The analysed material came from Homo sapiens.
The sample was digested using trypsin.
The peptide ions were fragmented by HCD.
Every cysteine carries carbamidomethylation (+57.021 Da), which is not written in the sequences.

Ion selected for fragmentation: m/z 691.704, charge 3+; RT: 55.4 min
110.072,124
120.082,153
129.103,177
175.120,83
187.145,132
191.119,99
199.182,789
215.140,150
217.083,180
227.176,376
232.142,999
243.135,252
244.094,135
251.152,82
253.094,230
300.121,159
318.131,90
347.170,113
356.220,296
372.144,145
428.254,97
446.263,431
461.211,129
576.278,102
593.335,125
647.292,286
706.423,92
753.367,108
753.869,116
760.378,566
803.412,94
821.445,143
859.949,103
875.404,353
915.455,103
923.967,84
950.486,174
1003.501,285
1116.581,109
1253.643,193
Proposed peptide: ILELVHDHLKDLWNDGR, high, 99%
Modified residues: none; Formula: C93H145N27O27; Organism: Homo sapiens; Measured neutral mass: 2072.090 Da; Order not fixed by the main ion series: L4-V5, H6-D7
Interpreted peaks: 110.072 is immonium H | 175.120 is y1 | 199.182 is a2 | 215.140 is int(LE-CO) | 227.176 is b2 | 232.142 is y2 | 243.135 is int(LE) | 251.152 is int(HL) | 253.094 is int(HD) | 347.170 is y3 | 356.220 is b3 | 461.211 is y4 | 647.292 is y5 | 753.367 is y12++ | 753.869 is y12++ M+1 | 760.378 is y6 | 875.404 is y7 | 915.455 is y15-NH3++ | 923.967 is y15++ | 1003.501 is y8 | 1116.581 is y9 | 1253.643 is y10